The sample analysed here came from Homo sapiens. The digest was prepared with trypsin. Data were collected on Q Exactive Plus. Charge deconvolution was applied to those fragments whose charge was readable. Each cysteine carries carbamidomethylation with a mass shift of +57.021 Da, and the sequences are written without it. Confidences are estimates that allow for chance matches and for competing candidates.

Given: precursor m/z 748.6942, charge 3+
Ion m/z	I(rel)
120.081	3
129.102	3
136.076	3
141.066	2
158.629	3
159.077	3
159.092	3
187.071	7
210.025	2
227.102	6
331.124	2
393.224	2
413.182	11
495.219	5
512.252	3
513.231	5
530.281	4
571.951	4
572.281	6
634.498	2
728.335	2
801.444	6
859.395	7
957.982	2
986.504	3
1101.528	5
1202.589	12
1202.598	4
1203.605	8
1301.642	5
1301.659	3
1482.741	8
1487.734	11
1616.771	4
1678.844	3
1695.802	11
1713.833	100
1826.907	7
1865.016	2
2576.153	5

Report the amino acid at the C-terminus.
That is arginine (R).

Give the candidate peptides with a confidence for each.
* ADGSSLPEWVTDNAGTLHFAR (high)

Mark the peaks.
ion	m/z
y3	393.224
y4	530.281
y7	801.444
y9	986.504
y10	1101.528
y11	1202.589
y12	1301.659
y13	1487.734
y14	1616.771
y15	1713.833
y16	1826.907
b2	187.071
b4	331.124
y15-H2O	1695.802
b6-H2O	513.231
a2	159.077
int PE	227.102
int PEW	413.182
int PEWV	512.252
immonium F	120.081
immonium W	159.092

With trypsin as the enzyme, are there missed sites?
Count: 0.

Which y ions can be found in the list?
y3, y4, y7, y9, y10, y11, y12, y13, y14, y15 and y16.

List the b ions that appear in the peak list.
b2 and b4.